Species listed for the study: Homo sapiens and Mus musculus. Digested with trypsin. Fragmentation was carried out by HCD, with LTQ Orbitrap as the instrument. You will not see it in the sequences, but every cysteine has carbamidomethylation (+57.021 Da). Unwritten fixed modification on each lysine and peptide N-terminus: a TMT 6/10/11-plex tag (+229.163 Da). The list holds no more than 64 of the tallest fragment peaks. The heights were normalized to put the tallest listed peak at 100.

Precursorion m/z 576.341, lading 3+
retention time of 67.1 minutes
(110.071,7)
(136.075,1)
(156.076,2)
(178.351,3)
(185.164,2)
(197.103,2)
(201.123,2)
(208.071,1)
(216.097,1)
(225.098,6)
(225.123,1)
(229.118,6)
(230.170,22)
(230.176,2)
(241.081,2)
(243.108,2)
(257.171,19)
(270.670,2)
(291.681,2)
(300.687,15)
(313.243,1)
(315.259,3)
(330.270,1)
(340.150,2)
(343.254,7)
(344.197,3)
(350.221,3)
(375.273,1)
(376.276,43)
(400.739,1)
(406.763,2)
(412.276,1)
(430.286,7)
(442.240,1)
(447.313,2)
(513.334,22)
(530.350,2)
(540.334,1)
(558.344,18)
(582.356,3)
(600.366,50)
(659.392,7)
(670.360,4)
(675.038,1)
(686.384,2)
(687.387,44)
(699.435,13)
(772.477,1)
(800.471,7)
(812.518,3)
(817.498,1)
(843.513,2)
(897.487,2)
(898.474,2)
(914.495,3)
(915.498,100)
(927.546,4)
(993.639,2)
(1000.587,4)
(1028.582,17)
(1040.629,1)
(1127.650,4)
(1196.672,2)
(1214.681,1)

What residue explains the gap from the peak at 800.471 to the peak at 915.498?
Taking the difference yields 115.027, in agreement with aspartate (D), residue mass 115.027.

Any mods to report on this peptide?
No, there is none to report.

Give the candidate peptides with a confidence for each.
LSQELDLVSHK (prob. 0.99)

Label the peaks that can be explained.
* 376.276 = y1
* 513.334 = y2
* 257.171 = y2 2+
* 600.366 = y3
* 300.687 = y3 2+
* 699.435 = y4
* 350.221 = y4 2+
* 812.518 = y5
* 406.763 = y5 2+
* 927.546 = y6
* 1040.629 = y7
* 343.254 = b1
* 430.286 = b2
* 558.344 = b3
* 687.387 = b4
* 800.471 = b5
* 915.498 = b6
* 1028.582 = b7
* 1127.650 = b8
* 1214.681 = b9
* 582.356 = y3-H2O
* 291.681 = y3-H2O 2+
* 412.276 = b2-H2O
* 540.334 = b3-H2O
* 670.360 = b4-NH3
* 897.487 = b6-H2O
* 898.474 = b6-NH3
* 1196.672 = b9-H2O
* 315.259 = a1
* 530.350 = a3
* 659.392 = a4
* 772.477 = a5
* 1000.587 = a7
* 197.103 = internal SH-CO
* 201.123 = internal LD-CO
* 216.097 = internal SQ
* 225.098 = internal SH
* 229.118 = internal LD
* 110.071 = Imm-H
* 230.170 = tag ion